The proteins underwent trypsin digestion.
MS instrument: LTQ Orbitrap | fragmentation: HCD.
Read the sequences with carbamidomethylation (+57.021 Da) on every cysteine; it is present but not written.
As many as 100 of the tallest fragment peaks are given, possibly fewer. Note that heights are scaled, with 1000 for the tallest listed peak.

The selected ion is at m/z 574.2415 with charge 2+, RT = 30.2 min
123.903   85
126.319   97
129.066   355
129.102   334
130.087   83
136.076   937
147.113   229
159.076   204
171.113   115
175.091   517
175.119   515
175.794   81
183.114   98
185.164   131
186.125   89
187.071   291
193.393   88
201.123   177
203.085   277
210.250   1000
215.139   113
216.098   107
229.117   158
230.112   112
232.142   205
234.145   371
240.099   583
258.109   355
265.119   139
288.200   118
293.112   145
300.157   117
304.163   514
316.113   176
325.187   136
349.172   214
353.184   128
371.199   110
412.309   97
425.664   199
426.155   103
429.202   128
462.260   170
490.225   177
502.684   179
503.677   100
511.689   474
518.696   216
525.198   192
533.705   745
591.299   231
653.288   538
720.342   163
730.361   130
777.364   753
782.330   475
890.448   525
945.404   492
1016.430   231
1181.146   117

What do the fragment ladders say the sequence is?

Precursor neutral mass is 1146.468 Da (m/z 574.2415, charge state 2+).

y ladder (C-terminus first), start = water + proton (19.018):
y1 175.119: +156.101 = R
y2 304.163: +129.044 = E
y? 490.225: +186.062 = maybe W, or A + D, or E + G; order not shown
y? 653.288: +163.063 = Y
y? 782.330: +129.042 = E
y? 945.404: +163.074 = Y
y? 1016.430: +71.026 = A
Gap between the last y ion and the whole peptide (MH+): 131.05 = M

These singly charged ions give only part of the sequence: MAYEY(186.062 Da)ER.

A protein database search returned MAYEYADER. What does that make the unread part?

186.062 = AD (calculated 186.064)
Its calculated mass is 1146.465 Da, and the precursor gives 1146.468.

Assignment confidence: high
Annotation: 136.076 is immonium Y; 175.091 is a2; 175.119 is y1; 203.085 is b2; 304.163 is y2; 316.113 is internal ADE; 490.225 is y4; 653.288 is y5; 782.330 is y6; 945.404 is y7; 1016.430 is y8